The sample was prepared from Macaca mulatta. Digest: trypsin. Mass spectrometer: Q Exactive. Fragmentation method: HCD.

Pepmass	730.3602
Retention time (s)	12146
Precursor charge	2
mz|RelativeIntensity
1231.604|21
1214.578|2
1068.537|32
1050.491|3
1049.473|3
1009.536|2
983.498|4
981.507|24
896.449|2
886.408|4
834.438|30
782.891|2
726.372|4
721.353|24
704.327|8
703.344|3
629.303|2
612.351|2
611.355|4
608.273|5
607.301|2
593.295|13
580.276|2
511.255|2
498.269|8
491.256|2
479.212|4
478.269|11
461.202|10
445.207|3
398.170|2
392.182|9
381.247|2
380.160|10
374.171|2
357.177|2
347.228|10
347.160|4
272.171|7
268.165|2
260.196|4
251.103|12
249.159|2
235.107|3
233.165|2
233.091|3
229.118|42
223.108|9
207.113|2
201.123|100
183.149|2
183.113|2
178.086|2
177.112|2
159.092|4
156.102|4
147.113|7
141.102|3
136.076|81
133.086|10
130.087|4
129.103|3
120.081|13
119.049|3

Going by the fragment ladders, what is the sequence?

Precursor record: m/z 730.3602 | charge 2+ | neutral mass 1458.706 Da.

y series, reading in from the C-terminus, initial value water plus a proton (19.018):
y1 147.113: +128.095 = K
y2 260.196: +113.083 = L/I
y3 347.228: +87.032 = S
y4 478.269: +131.041 = M
y5 593.295: +115.026 = D
y6 721.353: +128.058 = Q
y7 834.438: +113.085 = L/I
y8 981.507: +147.069 = F
y9 1068.537: +87.030 = S
y10 1231.604: +163.067 = Y
What remains between the final y ion and the whole peptide (MH+)? 228.11 = possibly D + L/I, or E + V, or M + P (order not shown)

Start at 1.007 (a proton) and follow the b series from the N-terminus:
b2 229.118: +228.111 = possibly D + L/I, or E + V, or M + P (order not shown)
b3 392.182: +163.064 = Y
b4 479.212: +87.030 = S

Sequence with mass gaps: [gap 228.111]YSFLQDMSLK. Read L as L or I.

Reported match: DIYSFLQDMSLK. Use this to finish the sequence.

228.111 = DI (calculated 228.111)
Its calculated mass is 1458.706 Da, and the precursor gives 1458.706.

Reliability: 99%
Annotation: 120.081 imm F, 129.103 y1-H2O+, 130.087 y1-NH3+, 136.076 imm Y, 147.113 y1+, 201.123 a2+, 207.113 int(SF-CO), 223.108 int(YS-CO), 229.118 b2+, 233.091 int(YS-H2O), 235.107 int(SF), 251.103 int(YS), 260.196 y2+, 347.228 y3+, 357.177 int(LQD), 374.171 b3-H2O+, 380.160 int(YSF-H2O), 392.182 b3+, 398.170 int(YSF), 461.202 b4-H2O+, 478.269 y4+, 479.212 b4+, 491.256 y8++, 511.255 int(IYSF), 593.295 y5+, 607.301 y10-H2O++, 608.273 b5-H2O+, 703.344 y6-H2O+, 704.327 y6-NH3+, 721.353 y6+, 834.438 y7+, 981.507 y8+, 1068.537 y9+, 1214.578 y10-NH3+, 1231.604 y10+